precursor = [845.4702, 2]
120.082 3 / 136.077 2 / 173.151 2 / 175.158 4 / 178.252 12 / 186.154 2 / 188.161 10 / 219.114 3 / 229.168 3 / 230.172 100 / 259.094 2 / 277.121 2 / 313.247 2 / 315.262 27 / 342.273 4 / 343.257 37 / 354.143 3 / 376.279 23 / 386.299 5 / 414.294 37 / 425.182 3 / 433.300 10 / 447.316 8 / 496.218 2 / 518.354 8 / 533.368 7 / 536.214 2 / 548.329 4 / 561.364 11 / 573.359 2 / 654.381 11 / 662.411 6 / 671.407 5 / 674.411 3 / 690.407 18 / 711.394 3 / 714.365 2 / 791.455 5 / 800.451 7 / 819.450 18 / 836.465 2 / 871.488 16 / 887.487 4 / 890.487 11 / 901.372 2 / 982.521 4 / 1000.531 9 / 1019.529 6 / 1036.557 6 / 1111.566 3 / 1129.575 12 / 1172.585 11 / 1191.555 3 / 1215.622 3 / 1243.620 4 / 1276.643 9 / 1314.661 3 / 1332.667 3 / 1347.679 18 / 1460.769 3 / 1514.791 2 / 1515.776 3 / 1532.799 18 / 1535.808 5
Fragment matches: 376.279 [y1+ +K[TMT6plex]] | 447.316 [y2+ +A] | 518.354 [y3+ +A] | 671.407 [y4+ +H[Oxidation]] | 800.451 [y5+ +E] | 871.488 [y6+ +A] | 1000.531 [y7+ +E] | 1129.575 [y8+ +E] | 1276.643 [y9+ +F] | 1347.679 [y10+ +A] | 343.257 [b1+ +[TMT6plex]-I] | 414.294 [b2+ +A] | 561.364 [b3+ +F] | 690.407 [b4+ +E] | 819.450 [b5+ +E] | 890.487 [b6+ +A] | 1019.529 [b7+ +E] | 1172.585 [b8+ +H[Oxidation]] | 1243.620 [b9+ +A] | 1314.661 [b10+ +A] | 654.381 [y4-NH3+] | 982.521 [y7-H2O+] | 1111.566 [y8-H2O+] | 315.262 [a1+] | 386.299 [a2+] | 533.368 [a3+] | 662.411 [a4+] | 791.455 [a5+] | 1215.622 [a9+] | 836.465 [parent-H2O++] | 219.114 [int. AF] | 259.094 [int. EE] | 277.121 [int. FE] | 354.143 [int. AEH[Oxidation]] | 425.182 [int. AEH[Oxidation]A] | 120.082 [F immonium] | 230.172 [whole tag]
Interpretation: [TMT6plex]-IAFEEAEH[Oxidation]AAK[TMT6plex]
Probability correct: 90%
Next best: none
PTMs: a TMT 6/10/11-plex tag on the N-terminus, oxidation on H8 and a TMT 6/10/11-plex tag on K11
Calculated mass: 1688.9139 Da
Intensity explained: 80%
Bonds covered: 10 of 10
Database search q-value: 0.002
From protein: Rubrerythrin (Dhaf_4567, B8FWS0)
Stretches of unproven order: none

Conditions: Derived from Desulfitobacterium hafniense DCB-2. Sample details: strain: DCB-2; material: cells; extract: OFF-Gel peptide fraction; fraction: 01. The sample was digested using trypsin. The spectra come from Orbitrap Fusion Lumos, and fragmentation was by HCD.